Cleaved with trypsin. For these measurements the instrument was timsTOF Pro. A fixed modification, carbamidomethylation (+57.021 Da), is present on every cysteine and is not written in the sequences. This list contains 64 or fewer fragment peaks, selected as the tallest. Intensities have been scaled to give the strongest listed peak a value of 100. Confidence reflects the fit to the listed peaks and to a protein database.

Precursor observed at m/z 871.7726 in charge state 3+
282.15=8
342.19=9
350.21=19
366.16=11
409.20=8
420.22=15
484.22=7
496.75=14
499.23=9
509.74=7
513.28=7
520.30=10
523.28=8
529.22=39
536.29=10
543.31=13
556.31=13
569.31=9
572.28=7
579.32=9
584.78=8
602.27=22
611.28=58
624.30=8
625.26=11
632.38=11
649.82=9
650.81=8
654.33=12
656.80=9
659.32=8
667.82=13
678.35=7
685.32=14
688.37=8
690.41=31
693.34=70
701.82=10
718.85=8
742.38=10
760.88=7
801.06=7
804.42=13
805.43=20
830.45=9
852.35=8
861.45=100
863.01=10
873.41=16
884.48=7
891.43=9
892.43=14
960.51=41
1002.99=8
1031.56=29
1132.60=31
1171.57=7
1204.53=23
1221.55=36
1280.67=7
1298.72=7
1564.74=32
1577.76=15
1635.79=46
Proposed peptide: HVLPMDPTTNDLFTAVGDGIVLCK
Posterior probability: 99%
Mods: only the fixed ones; Calculated mass: 2612.2978 Da; Mass error: -0.7 ppm; Explained intensity: 60%; Cleavages seen: 13 of 23; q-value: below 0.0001; Observed mass: 2612.296 Da; Stretches of unproven order: H1-L3, P4-D6, P7-T8, N10-D11, D18-G19, I20-V21, L22-K24
Labelled peaks: {"b3+": 350.21, "y3+": 420.22, "b9++": 496.75, "internal PTTND": 529.22, "b11-H2O++": 602.27, "b11++": 611.28, "y5+": 632.38, "b12++": 667.82, "y13-NH3++": 688.37, "b6+": 693.34, "y7+": 804.42, "y8+": 861.45, "b8-H2O+": 873.41, "b8+": 891.43, "y9+": 960.51, "y10+": 1031.56, "y11+": 1132.60, "b11-NH3+": 1204.53, "b11+": 1221.55, "b14-H2O+": 1564.74, "b15-H2O+": 1635.79}